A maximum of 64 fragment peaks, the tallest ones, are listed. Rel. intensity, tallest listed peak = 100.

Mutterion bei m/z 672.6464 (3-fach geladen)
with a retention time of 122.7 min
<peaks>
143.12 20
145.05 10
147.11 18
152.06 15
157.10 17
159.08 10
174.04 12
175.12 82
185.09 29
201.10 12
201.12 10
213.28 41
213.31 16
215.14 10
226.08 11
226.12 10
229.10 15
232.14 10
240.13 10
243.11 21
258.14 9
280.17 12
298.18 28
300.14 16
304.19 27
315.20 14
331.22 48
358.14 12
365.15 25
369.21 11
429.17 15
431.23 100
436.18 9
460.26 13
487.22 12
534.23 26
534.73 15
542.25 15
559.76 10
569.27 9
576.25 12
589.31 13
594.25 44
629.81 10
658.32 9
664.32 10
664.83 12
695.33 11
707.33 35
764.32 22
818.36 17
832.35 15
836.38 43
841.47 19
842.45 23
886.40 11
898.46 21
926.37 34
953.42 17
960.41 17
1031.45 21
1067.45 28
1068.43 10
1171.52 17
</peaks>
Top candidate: TGVHHYSGNNIELGTAC[Carboxymethyl]GK (prob. 99%)
Modifications: carboxymethylation on C17
Elemental formula: C84H130N26O30S
Monoisotopic mass: 2014.9167 Da
Precursor error: +0.3 ppm
Intensity explained: 25%
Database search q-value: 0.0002
Annotated peaks: 147.11 y(1)+ | 159.08 b(2)+ | 240.13 b(3)-H2O+ | 258.14 b(3)+ | 365.15 y(3)+ | 436.18 y(4)+ | 534.23 b(10)++ | 576.25 y(6)-H2O+ | 594.25 y(6)+ | 695.33 b(6)+ | 707.33 y(7)+ | 818.36 y(8)-H2O+ | 836.38 y(8)+ | 953.42 b(9)+ | 1067.45 b(10)+

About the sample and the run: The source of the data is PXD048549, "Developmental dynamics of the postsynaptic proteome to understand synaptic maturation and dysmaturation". Species in the dataset: Callithrix jacchus and Mus musculus. Experimental condition: health: normal; time: adult; extract: postsynaptic density fraction. Proteolysis was carried out with trypsin. MS2 spectra: HCD, acquired on Q Exactive HF-X.